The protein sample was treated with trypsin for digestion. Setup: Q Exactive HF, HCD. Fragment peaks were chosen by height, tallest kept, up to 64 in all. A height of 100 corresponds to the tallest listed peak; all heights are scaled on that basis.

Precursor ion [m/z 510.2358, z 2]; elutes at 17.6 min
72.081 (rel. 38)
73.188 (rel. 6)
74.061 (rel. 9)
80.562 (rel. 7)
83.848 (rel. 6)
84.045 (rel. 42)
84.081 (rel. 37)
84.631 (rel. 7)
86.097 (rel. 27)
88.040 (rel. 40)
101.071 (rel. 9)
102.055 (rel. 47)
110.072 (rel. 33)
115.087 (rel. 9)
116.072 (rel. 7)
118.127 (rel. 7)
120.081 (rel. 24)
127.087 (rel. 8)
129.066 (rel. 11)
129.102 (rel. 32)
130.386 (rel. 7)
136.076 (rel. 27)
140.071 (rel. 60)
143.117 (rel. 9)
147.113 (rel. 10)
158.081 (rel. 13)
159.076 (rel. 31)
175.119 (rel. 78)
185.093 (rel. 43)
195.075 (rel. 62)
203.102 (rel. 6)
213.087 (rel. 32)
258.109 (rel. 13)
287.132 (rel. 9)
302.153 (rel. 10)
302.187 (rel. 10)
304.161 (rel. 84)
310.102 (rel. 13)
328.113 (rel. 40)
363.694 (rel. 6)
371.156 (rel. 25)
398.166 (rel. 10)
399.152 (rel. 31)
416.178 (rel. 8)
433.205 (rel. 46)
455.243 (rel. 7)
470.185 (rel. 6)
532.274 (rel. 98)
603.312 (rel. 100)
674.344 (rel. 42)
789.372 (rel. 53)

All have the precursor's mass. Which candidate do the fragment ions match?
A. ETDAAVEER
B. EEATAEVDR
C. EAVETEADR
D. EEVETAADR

A

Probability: 0.99
Annotated peaks:
603.312 → y5
532.274 → y4
304.161 → y2
175.119 → y1
789.372 → y7
102.055 → a1
433.205 → y3
674.344 → y6
84.045 → immonium E-H2O
88.040 → immonium D
328.113 → b3-H2O
72.081 → immonium V
213.087 → b2-H2O
399.152 → b4-H2O
258.109 → int(DAA)
302.153 → y5²⁺
287.132 → y2-NH3
74.061 → immonium T
416.178 → y3-NH3
470.185 → b5-H2O
203.102 → a2